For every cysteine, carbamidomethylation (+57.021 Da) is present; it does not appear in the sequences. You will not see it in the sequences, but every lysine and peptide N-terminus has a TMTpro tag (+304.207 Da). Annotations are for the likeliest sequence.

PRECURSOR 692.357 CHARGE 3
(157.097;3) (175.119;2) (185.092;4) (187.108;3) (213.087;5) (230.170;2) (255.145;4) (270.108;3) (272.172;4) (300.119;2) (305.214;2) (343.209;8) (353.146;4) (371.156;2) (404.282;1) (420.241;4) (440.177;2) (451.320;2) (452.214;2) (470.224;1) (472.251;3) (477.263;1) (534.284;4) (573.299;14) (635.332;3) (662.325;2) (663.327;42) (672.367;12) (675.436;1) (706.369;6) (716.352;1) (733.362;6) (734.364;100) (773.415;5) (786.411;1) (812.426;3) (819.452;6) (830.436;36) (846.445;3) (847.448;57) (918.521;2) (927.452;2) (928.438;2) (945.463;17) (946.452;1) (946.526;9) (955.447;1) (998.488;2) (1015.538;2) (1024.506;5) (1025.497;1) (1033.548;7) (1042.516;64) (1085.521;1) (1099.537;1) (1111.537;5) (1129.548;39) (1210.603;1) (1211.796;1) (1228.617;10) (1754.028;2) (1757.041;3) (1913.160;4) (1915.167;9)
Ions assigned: y_1 at 175.119; y_2 at 272.172; y_3 at 343.209; y_4 at 472.251; y_5 at 573.299; y_6 at 672.367; y_7 at 773.415; y_8 at 830.436; y_9 at 945.463; y_10 at 1042.516; y_11 at 1129.548; y_12 at 1228.617; b_1 at 420.241; b_2 at 477.263; b_3 at 534.284; b_4 at 663.327; b_5 at 734.364; b_6 at 847.448; b_8 at 1033.548; y_2-NH3 at 255.145; y_8-H2O at 812.426; y_9-H2O at 927.452; y_9-NH3 at 928.438; y_10-H2O at 1024.506; y_10-NH3 at 1025.497; y_11-H2O at 1111.537; y_12-H2O at 1210.603; b_5-H2O at 716.352; b_8-H2O at 1015.538; a_4 at 635.332; a_5 at 706.369; a_6 at 819.452; int SP-CO at 157.097; int SP at 185.092; int VS at 187.108; int PD at 213.087; int PDG at 270.108; int SPD at 300.119; int PDGT at 371.156; int PDGTV at 470.224; tag ion at 305.214
Best match: DGGEALVSPDGTVTEAPR (firm, 99%)
Chemical formula: C81[13C]7H144N22[15N]2O33
Calculated mass: 2074.0503 Da
Cleavages seen: 17 of 17
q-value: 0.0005
Protein: Adenosylhomocysteinase-like 2 (Ahcyl2, A0A8I6ABA9)
Protein positions: 139-156
Precursor neutral mass: 2074.049 Da

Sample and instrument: Organism: Rattus norvegicus. Sample conditions: material: hippocampus; time: aged (70 weeks old at start); tmt mix: ethanol gavage and water gavage rats; fraction: 5. Proteins were subjected to digestion with trypsin. Instrument = Q Exactive HF.